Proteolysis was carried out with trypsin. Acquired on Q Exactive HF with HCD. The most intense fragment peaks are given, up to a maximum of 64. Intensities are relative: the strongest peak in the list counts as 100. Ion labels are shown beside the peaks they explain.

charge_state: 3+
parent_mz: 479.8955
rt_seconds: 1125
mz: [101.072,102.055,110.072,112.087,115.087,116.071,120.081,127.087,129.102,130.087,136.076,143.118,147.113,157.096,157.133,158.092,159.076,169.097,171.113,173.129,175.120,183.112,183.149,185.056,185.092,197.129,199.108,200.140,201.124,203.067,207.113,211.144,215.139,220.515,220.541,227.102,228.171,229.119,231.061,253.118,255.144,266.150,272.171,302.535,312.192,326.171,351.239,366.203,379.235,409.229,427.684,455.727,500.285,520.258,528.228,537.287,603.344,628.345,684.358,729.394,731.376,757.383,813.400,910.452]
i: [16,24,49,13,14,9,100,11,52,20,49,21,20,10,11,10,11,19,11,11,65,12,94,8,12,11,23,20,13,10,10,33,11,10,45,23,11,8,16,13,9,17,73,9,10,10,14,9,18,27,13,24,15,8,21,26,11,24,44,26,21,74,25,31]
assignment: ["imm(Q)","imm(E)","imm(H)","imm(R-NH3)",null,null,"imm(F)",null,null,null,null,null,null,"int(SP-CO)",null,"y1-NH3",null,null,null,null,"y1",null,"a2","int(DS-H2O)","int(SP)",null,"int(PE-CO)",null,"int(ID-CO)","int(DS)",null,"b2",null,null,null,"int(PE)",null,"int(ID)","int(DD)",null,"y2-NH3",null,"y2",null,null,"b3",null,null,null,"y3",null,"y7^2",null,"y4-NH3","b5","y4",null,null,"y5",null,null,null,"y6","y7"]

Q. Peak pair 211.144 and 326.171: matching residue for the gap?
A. gap=115.027; residue=aspartate (D); residue mass=115.027

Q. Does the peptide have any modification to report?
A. No, nothing to report.

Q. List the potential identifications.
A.
1. PIDDSPEFQHPR	99%

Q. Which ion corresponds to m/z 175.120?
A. The m/z 175.120 peak is y1, meaning the last residue (R), charge 1+.

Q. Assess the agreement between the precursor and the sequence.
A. From the calculated m/z, 479.8968, an error of -2.6 ppm follows.

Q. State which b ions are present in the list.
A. b2, b3 and b5.

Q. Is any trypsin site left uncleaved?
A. Missed sites: 0.